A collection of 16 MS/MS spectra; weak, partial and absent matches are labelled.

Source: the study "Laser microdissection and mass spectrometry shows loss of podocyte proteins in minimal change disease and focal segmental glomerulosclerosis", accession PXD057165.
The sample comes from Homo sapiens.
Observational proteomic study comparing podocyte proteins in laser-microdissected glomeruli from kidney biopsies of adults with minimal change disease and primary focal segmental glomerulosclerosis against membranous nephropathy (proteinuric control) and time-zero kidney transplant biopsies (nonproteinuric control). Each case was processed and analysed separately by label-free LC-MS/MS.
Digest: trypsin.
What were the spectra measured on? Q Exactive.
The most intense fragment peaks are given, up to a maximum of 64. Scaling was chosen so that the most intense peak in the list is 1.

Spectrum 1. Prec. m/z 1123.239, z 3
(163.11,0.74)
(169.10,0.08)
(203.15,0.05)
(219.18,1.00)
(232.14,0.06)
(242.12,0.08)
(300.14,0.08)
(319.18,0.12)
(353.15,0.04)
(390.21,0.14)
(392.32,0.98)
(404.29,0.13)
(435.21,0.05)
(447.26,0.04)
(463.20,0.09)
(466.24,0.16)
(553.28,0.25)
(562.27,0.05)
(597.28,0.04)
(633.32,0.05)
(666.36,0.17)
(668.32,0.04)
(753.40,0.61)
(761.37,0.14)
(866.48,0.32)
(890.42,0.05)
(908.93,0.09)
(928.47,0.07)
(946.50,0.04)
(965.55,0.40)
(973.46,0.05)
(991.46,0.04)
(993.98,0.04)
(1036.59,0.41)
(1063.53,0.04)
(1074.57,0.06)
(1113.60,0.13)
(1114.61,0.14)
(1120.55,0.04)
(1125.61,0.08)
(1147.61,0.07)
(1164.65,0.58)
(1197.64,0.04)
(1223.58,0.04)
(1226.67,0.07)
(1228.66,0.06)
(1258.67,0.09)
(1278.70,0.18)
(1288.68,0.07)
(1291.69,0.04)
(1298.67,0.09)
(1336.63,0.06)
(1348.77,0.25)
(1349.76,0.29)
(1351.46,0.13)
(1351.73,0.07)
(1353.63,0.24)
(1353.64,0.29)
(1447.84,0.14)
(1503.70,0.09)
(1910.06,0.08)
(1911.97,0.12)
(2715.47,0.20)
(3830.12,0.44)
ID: KMTQIM(+15.99)FEAFNTPAMYVAIQAVLSLYASGR (50%) or KM(+15.99)TQIMFEAFNTPAMYVAIQAVLSLYASGR (25%) or KMTQIMFEAFNTPAM(+15.99)YVAIQAVLSLYASGR (10%) or something else (15%)
Taxon: Homo sapiens
Ions assigned under the best match:
232.14 y2 +GR
319.18 y3 +S
390.21 y4 +A
553.28 y5 +Y
666.36 y6 +L
753.40 y7 +S
866.48 y8 +L
965.55 y9 +V
1036.59 y10 +A
1164.65 y11 +Q
1348.77 y13 +AI
1447.84 y14 +V
1910.06 y18
1147.61 y11-NH3
300.14 int. PAM
447.26 int. YVAI
463.20 int. PAMY
633.32 int. PAMYVA

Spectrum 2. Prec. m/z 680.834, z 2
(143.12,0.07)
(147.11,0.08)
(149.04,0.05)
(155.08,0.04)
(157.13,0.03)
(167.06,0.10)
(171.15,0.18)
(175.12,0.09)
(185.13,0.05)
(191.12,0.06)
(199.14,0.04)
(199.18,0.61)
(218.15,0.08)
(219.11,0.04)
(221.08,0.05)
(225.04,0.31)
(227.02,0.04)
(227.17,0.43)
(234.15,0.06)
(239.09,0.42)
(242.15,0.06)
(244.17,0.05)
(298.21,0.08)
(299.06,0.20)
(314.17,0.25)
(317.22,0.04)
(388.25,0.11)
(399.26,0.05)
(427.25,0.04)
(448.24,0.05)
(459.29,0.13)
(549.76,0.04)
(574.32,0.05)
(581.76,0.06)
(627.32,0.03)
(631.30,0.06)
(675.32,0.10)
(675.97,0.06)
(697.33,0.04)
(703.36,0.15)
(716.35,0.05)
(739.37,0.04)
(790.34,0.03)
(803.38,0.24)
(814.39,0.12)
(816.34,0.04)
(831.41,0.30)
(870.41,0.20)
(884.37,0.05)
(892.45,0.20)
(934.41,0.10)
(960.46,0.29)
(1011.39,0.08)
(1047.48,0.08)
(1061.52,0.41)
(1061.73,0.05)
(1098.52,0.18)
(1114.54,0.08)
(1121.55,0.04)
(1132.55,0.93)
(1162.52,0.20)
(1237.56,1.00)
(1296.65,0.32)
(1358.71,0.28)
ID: VVDLMAHM(+15.99)ASK(+14.02)E (15%) or VVDLM(+15.99)AHMASK(+14.02)E (15%) or VVDLMAHM(+15.99)ASKE(+14.02) (5%) or something else (65%)
Ions assigned under the best match:
448.24 y4
803.38 y7 +AHM(+15.99)
934.41 y8 +M
1047.48 y9 +L
1162.52 y10 +D
581.76 y10++
631.30 y11++ +V
199.14 b2 +VV
314.17 b3 +D
427.25 b4 +L
739.37 y7-CH4SO
870.41 y8-CH4SO
1098.52 y10-CH4SO
549.76 y10-CH4SO++
171.15 a2
399.26 a4

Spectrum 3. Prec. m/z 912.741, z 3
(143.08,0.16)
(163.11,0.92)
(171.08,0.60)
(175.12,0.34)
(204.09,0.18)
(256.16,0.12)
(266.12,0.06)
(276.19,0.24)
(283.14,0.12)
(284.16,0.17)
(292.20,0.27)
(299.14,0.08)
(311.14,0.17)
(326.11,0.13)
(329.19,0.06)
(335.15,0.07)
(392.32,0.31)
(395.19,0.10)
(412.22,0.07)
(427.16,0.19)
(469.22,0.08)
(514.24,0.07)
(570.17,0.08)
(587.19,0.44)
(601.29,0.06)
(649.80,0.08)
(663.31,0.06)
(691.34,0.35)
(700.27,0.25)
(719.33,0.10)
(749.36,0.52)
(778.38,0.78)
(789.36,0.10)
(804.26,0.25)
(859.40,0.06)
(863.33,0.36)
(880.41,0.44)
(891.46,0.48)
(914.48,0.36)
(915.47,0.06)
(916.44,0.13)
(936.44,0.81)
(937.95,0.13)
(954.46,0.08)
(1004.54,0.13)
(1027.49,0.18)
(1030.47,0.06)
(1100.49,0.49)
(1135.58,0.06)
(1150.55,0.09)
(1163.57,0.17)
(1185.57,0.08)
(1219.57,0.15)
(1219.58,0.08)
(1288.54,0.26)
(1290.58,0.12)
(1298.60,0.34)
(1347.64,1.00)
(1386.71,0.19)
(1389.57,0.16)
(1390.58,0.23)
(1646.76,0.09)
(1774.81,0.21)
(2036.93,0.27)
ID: HQGSELHFPSVQPSDAGVYIC(+57.02)TC(+47.98)R (90%)
Elemental formula: C115H174N34O40S2 | Taxon: Homo sapiens | Order not shown by the fragments: H1-Q2, G3-H7, P9-V11, P13-D15
Ions assigned:
175.12 y1 +R
326.11 y2 +C(+47.98)
427.16 y3 +T
587.19 y4 +C(+57.02)
700.27 y5 +I
863.33 y6 +Y
1389.57 y12
266.12 b2 +HQ
789.36 b7
395.19 b7++
936.44 b8 +F
1219.58 b11 +PSV
1347.64 b12 +Q
1646.76 b15 +PSD
859.40 b16++ +A
1774.81 b17 +G
2036.93 b19 +VY
570.17 y4-NH3
601.29 b11-H2O++
284.16 int. PSV
412.22 int. PSVQ
1390.58 y12 isotope

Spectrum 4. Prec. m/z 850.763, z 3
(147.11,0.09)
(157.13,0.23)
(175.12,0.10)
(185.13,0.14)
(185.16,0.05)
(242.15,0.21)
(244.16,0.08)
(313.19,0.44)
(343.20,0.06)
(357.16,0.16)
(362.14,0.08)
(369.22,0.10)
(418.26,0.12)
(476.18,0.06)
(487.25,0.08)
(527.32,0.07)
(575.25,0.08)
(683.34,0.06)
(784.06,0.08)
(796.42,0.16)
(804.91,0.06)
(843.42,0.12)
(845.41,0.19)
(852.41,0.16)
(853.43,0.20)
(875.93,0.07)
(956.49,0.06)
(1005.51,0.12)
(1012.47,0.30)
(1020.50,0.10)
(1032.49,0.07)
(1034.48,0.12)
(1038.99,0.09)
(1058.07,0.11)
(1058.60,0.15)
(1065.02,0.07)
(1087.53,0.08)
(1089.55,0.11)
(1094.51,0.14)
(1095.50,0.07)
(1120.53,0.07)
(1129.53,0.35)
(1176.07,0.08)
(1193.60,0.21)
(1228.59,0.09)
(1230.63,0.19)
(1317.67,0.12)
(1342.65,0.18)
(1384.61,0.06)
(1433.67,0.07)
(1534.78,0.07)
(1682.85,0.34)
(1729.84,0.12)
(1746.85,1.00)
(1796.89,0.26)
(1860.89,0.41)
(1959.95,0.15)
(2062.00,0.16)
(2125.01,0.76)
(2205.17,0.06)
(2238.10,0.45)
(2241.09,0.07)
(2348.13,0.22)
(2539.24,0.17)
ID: AIQLTYNPDESSK(+14.02)PNM(+15.99)IDAATLK (20%) or AIQLTYNPDE(+14.02)SSKPNM(+15.99)IDAATLK (10%) or something else (70%)
Ions assigned under the best match:
147.11 y1 +K
1089.55 y10
1534.78 y14
1746.85 y16 +PD
1860.89 y17 +N
2125.01 y19 +TY
2238.10 y20 +L
185.13 b2 +AI
313.19 b3 +Q
527.32 b5 +LT
1682.85 y16-CH4SO
1729.84 y16-NH3
1796.89 y17-CH4SO
2348.13 y21-H2O
157.13 a2
242.15 int. IQ
343.20 int. QLT

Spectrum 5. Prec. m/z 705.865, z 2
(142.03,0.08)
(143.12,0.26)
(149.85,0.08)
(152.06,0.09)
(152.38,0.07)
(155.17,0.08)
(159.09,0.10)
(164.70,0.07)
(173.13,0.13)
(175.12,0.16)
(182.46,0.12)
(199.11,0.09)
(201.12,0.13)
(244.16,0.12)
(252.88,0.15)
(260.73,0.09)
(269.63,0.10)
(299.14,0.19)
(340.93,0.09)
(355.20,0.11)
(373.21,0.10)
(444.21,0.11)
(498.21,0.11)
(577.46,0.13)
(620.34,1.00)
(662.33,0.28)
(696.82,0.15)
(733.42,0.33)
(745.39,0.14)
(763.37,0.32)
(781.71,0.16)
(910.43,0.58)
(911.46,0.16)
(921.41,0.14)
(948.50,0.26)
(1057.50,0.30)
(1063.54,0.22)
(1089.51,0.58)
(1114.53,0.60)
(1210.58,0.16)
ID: ISFDSQISTTK(+27.99)R (85%) or something else (15%)
Elemental formula: C60H99N17O22 | Taxon: Homo sapiens | Order not shown by the fragments: I1-S2, S5-Q6, S8-K11
Ions assigned:
175.12 y1 +R
620.34 y5
733.42 y6 +I
948.50 y8 +SQ
1063.54 y9 +D
1210.58 y10 +F
201.12 b2 +IS
173.13 a2
444.21 int. DSQI

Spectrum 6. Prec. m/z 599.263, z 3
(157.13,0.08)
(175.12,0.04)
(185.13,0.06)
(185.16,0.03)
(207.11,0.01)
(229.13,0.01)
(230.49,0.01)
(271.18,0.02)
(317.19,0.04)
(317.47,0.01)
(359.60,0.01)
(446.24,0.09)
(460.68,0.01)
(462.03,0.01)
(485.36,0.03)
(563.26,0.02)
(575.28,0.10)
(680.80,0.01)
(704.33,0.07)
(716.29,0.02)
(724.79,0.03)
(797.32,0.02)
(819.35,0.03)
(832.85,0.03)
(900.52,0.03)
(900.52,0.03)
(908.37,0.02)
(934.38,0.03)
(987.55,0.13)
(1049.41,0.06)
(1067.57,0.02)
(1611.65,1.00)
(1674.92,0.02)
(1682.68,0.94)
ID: IAYQRN(+0.98)DDDEEEAAR (55%) or IAYQR(+0.98)NDDDEEEAAR (30%) or IAYQ(+0.98)RNDDDEEEAAR (10%)
Taxon: Homo sapiens
Ions assigned under the best match:
175.12 y1 +R
317.19 y3 +AA
446.24 y4 +E
575.28 y5 +E
704.33 y6 +E
819.35 y7 +D
934.38 y8 +D
1049.41 y9 +D
724.79 y12++ +QRN(+0.98)
1611.65 y13 +Y
1682.68 y14 +A
185.13 b2 +IA
229.13 y2-NH3
716.29 y12-NH3++
797.32 y13-H2O++
832.85 y14-H2O++
157.13 a2
563.26 int. YQRN(+0.98)

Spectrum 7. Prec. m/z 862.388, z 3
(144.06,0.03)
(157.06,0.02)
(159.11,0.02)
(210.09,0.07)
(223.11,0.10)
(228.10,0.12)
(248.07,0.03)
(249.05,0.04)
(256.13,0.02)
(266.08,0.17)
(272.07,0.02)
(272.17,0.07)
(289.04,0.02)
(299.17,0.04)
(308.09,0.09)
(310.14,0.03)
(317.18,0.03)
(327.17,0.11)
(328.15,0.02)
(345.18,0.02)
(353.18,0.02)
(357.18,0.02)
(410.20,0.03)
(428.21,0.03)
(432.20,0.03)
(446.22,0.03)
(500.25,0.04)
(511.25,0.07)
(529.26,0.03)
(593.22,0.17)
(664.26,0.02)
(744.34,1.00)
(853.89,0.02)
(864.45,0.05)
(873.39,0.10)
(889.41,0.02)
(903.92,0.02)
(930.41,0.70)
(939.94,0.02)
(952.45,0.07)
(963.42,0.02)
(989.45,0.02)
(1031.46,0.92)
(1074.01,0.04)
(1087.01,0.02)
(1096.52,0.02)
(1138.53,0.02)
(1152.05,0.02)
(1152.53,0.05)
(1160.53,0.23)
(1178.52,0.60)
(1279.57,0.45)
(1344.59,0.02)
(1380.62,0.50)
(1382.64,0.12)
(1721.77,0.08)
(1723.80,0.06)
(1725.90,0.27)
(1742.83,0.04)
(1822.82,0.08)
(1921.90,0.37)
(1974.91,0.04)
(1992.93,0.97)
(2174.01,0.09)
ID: SYSC(+57.02)QVTHE(+14.02)GSTVEK(+14.02)TVAPTEC(+57.02)S (20%) or SYSC(+57.02)QVTHEGSTVE(+14.02)K(+14.02)TVAPTEC(+57.02)S (15%) or something else (65%)
Ions assigned under the best match:
266.08 y2 +C(+57.02)S
593.22 y5 +PTE
664.26 y6 +A
1721.77 b15
1822.82 b16 +T
1921.90 b17 +V
1992.93 b18 +A
1160.53 b21++ +PTE
248.07 y2-H2O
989.45 y9-NH3
952.45 b17-H2O++
1974.91 b18-H2O
2174.01 b20-NH3
1087.01 b20-H2O++
223.11 a2
310.14 a3
328.15 int. PTE
345.18 int. GSTV

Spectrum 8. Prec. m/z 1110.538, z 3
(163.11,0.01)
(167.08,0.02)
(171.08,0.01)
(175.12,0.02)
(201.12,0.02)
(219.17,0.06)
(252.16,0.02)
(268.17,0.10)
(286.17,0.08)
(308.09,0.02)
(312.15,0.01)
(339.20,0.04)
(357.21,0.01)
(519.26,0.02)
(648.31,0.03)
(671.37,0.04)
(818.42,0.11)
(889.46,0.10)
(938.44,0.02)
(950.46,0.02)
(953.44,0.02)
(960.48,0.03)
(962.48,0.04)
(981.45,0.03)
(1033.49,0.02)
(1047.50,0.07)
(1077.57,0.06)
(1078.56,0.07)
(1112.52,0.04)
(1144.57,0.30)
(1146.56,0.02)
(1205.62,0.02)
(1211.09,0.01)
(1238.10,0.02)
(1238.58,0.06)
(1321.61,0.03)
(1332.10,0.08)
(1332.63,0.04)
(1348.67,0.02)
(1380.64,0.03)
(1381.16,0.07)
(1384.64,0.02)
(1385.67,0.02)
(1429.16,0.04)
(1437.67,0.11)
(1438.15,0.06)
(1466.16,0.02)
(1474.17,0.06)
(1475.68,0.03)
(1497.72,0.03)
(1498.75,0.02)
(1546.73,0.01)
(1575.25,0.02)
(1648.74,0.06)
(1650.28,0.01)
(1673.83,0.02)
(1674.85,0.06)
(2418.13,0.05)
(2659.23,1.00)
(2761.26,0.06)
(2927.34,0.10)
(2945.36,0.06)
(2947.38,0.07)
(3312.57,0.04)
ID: VSVVANTPSGPVEAFDFDEYQPE(+14.02)MLEK(+14.02)FR (15%) or VSVVANTPSGPVEAFDFDEYQPEMLE(+14.02)K(+14.02)FR (15%) or VSVVANTPSGPVEAFDFDEYQPE(+14.02)MLE(+14.02)KFR (5%) or something else (65%)
Ions assigned under the best match:
175.12 y1 +R
1077.57 y8
1205.62 y9 +Q
1497.72 y11 +EY
2418.13 y19
2659.23 y22 +PSG
1380.64 y23++ +T
1437.67 y24++ +N
2945.36 y25 +A
286.17 b3 +VSV
671.37 b7
1321.61 y22-NH3++
1429.16 y24-NH3++
2927.34 y25-H2O
268.17 b3-H2O
357.21 int. SVVA

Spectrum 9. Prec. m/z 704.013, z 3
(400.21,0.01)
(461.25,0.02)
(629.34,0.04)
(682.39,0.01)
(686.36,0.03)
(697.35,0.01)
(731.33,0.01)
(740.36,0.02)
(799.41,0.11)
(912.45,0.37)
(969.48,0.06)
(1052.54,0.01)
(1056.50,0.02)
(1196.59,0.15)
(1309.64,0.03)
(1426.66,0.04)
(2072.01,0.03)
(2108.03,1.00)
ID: VQAAAMLNDGSSAMGR(+14.02)K(+14.02)C(+57.02)SK (20%) or VQAAAMLNDGSSAMGRK(+14.02)C(+57.02)SK(+14.02) (15%) or something else (65%)
Ions assigned under the best match:
1052.54 y9
1196.59 y11 +GS
799.41 b8

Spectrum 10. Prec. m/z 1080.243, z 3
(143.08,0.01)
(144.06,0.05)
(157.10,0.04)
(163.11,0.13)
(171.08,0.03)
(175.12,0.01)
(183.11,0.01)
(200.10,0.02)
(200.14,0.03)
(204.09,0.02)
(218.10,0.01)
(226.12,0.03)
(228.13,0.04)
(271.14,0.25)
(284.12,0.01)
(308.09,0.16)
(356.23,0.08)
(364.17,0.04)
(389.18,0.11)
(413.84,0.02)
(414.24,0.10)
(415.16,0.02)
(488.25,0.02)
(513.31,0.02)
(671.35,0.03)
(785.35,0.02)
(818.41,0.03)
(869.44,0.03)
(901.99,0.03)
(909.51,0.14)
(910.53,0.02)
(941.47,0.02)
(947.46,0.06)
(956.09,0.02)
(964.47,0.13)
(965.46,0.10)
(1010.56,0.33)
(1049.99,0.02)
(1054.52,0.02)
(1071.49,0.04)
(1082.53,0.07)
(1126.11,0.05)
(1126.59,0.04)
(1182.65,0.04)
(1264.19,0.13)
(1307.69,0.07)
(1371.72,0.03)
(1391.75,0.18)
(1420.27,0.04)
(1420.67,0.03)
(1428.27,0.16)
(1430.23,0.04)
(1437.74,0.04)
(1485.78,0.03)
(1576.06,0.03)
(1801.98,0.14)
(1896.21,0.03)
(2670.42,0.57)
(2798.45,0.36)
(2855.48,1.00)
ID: GVNIGGAGSYIYE(+14.02)K(+14.02)PLAEGPQVTGPIEVPAAR (35%) or something else (65%)
Ions assigned:
175.12 y1 +R
414.24 y4 +PAA
513.31 y5 +V
909.51 y9
1010.56 y10 +T
1391.75 y14
1801.98 y18
2670.42 y25
2798.45 y27 +GA
2855.48 y28 +G
157.10 b2 +GV
271.14 b3 +N
1437.74 b14
143.08 int. AA
200.14 int. NI-CO
226.12 int. PQ
228.13 int. NI

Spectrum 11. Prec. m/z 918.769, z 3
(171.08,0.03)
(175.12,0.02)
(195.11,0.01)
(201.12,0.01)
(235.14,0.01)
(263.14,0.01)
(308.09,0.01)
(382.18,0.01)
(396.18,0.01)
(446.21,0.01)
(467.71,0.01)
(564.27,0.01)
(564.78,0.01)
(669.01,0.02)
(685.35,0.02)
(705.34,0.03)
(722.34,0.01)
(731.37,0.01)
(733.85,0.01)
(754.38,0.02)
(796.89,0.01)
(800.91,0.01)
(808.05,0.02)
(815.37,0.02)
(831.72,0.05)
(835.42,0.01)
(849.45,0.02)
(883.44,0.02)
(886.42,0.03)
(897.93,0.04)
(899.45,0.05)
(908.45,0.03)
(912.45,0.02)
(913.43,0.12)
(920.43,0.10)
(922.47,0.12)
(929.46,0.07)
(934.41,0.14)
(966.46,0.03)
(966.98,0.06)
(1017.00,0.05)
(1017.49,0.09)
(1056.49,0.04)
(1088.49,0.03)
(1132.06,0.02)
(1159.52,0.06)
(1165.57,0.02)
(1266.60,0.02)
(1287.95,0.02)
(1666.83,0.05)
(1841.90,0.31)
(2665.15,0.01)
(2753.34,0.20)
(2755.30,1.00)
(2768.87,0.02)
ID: VYAC(+57.02)EVTHQGLSSPVTK(+28.03)SFNRGEC(+57.02) (20%) or VYAC(+57.02)EVTHQGLSSPVTKSFNR(+28.03)GEC(+57.02) (15%) or something else (65%)
Ions assigned under the best match:
308.09 y2 +EC(+57.02)
705.34 y12++
1666.83 y15 +GLS
897.93 y16++ +Q
966.46 y17++ +H
1017.00 y18++ +T
263.14 b2 +VY
1088.49 b9
796.89 y14-NH3++
235.14 a2

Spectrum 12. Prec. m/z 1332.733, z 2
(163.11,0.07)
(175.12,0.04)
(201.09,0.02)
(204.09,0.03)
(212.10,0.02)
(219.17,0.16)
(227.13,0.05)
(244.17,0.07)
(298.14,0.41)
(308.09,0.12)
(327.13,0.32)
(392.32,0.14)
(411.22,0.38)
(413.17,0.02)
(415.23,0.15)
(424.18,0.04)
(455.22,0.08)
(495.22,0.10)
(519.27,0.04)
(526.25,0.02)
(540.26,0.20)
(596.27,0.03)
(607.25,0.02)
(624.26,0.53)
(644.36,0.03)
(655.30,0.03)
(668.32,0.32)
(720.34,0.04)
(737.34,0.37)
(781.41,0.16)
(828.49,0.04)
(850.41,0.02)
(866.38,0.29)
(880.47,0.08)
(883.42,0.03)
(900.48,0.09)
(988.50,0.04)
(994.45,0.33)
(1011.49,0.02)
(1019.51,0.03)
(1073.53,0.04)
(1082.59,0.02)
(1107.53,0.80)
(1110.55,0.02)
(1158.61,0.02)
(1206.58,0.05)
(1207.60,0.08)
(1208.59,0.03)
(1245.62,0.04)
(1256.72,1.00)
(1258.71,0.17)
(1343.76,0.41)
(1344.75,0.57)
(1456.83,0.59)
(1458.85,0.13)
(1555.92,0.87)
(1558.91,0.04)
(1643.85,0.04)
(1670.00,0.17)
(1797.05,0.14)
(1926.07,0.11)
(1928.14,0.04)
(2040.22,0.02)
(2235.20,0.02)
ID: no peptide assigned

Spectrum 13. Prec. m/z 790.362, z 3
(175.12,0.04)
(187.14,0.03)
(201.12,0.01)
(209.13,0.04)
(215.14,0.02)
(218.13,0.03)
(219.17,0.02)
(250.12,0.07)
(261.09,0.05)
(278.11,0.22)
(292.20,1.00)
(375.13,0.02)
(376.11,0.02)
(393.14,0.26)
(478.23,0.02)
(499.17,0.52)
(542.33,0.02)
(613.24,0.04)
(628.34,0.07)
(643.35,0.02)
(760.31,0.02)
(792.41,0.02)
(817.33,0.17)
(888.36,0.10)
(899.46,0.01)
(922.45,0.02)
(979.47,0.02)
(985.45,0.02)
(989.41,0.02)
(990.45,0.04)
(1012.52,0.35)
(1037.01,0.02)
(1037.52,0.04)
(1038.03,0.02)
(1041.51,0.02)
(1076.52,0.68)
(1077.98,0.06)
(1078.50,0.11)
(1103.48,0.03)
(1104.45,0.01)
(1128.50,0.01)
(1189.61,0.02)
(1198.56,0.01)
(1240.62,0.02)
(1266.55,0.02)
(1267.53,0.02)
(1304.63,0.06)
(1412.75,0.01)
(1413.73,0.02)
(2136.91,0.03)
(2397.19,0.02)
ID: LTGE(+14.02)C(+57.02)LK(+14.02)C(+57.02)IYNTAGFYC(+57.02)DR (35%) or something else (65%)
Ions assigned:
175.12 y1 +R
613.24 y4 +YC(+57.02)D
760.31 y5 +F
817.33 y6 +G
888.36 y7 +A
989.41 y8 +T
1077.98 y17++
1128.50 y18++ +T
215.14 b2 +LT
2136.91 y17-H2O
187.14 a2

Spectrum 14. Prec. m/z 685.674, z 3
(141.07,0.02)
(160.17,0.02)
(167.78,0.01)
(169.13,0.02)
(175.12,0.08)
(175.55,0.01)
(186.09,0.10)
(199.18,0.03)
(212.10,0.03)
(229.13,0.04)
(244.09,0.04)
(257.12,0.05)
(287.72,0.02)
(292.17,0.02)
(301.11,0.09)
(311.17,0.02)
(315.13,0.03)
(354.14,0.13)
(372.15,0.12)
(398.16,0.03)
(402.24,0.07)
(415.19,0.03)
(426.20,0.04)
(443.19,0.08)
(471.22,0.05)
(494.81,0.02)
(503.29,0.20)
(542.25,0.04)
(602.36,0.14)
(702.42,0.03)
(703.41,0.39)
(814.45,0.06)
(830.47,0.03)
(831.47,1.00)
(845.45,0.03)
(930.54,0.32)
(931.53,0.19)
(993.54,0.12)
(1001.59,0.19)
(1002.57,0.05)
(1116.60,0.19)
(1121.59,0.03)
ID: DGAAGPGDGPAREALQSLSQR at M+2 (40%) or something else (60%)
Ions assigned:
175.12 y1 +R
503.29 y4 +LSQ
831.47 y7 +LQS
244.09 b3 +DGA
315.13 b4 +A
372.15 b5 +G
814.45 y7-NH3
354.14 b5-H2O
212.10 int. GPG
257.12 int. GAAG

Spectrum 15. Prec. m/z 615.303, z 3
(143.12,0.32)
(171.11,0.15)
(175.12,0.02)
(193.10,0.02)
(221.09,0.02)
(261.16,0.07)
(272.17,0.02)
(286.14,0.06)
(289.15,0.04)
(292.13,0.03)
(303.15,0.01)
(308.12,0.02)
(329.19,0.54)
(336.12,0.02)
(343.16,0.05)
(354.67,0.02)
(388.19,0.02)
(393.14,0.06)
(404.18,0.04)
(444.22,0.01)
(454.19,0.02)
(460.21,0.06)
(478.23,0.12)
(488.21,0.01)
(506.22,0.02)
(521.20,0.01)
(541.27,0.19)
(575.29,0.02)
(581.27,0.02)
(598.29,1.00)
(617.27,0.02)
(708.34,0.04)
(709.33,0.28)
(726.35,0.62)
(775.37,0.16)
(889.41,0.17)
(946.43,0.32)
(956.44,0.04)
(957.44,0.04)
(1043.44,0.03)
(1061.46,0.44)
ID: none found

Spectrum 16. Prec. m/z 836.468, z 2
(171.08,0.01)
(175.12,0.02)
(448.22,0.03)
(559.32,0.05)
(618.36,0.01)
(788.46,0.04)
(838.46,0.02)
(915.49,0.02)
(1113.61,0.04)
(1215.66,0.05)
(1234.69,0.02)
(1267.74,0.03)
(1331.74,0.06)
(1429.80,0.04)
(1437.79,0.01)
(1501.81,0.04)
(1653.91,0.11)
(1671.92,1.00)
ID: ELTIGSK(+28.03)LQDAEIAR (40%) or something else (60%)
Ions assigned:
175.12 y1 +R
559.32 y5
915.49 y8 +LQD
1215.66 y11 +GSK(+28.03)
1429.80 y13 +TI
1113.61 b10
1671.92 p